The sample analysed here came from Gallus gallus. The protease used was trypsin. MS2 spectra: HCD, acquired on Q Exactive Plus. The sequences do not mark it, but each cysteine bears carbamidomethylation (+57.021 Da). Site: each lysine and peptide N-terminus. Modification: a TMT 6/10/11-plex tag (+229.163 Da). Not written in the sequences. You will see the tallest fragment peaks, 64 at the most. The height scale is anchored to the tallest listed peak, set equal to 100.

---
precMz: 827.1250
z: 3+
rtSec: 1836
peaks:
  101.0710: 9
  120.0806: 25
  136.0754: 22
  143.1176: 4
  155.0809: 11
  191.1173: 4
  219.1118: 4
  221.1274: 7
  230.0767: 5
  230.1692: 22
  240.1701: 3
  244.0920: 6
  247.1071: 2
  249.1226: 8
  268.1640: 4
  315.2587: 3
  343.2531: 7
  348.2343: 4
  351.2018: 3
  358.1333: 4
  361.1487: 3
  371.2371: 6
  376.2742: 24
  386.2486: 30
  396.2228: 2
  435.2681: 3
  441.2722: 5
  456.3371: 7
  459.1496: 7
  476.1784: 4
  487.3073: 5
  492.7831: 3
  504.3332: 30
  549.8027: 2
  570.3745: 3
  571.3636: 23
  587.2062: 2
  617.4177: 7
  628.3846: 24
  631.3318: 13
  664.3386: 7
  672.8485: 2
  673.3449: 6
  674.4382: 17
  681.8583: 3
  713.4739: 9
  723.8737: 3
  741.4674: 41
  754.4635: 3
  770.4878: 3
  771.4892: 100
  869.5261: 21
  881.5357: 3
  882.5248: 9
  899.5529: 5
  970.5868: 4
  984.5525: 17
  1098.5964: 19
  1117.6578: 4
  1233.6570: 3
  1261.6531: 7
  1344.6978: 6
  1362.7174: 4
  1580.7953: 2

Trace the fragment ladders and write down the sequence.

Taking the precursor at m/z 827.1250 with its charge of 3+, we get a neutral mass of 2478.353 Da.

y series, read from the C-terminus, beginning at water plus a proton (19.018):
y1 376.2742: +357.2564 = K(+229.16)
y2 504.3332: +128.0590 = Q
y3 617.4177: +113.0845 = L/I
y4 674.4382: +57.0205 = G
y5 771.4892: +97.0510 = P
y6 899.5529: +128.0637 = Q
y7 970.5868: +71.0339 = A
y8 1117.6578: +147.0710 = F
Step from the last y ion to MH+: 1361.70 = unidentified residues

Start at 1.007 (a proton) and follow the b series from the N-terminus:
b1 343.2531: +342.2458 = L/I with the terminal +229.16
b2 456.3371: +113.0840 = L/I
b3 571.3636: +115.0265 = D
b4 628.3846: +57.0210 = G
b5 741.4674: +113.0828 = L/I
b6 869.5261: +128.0587 = Q
b7 984.5525: +115.0264 = D
b8 1098.5964: +114.0439 = N
b9 1261.6531: +163.0567 = Y
b10 1362.7174: +101.0643 = T

The match is LLDGIQDNYTFAQPGIQK (calculated mass 2478.352 Da). The mass differences alone cannot distinguish L from I.

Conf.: very strong, 99%
Annotation: 771.4892 y5, 741.4674 b5, 504.3332 y2, 386.2486 y5^2, 120.0806 imm. F, 376.2742 y1, 628.3846 b4, 571.3636 b3, 136.0754 imm. Y, 230.1692 cleaved tag, 869.5261 b6, 1098.5964 b8, 984.5525 b7, 674.4382 y4, 155.0809 internal PG, 713.4739 a5, 882.5248 y6-17, 101.0710 imm. Q, 249.1226 internal TF, 221.1274 internal TF-28, 617.4177 y3, 456.3371 b2, 343.2531 b1, 1261.6531 b9, 244.0920 internal QD, 1344.6978 b10-18, 899.5529 y6, 487.3073 y2-17, 230.0767 internal DN, 970.5868 y7, 268.1640 internal PGI, 219.1118 internal FA, 191.1173 internal FA-28, 1117.6578 y8, 1362.7174 b10, 358.1333 internal QDN, 1233.6570 a9, 315.2587 a1, 754.4635 y5-17, 396.2228 internal QPGI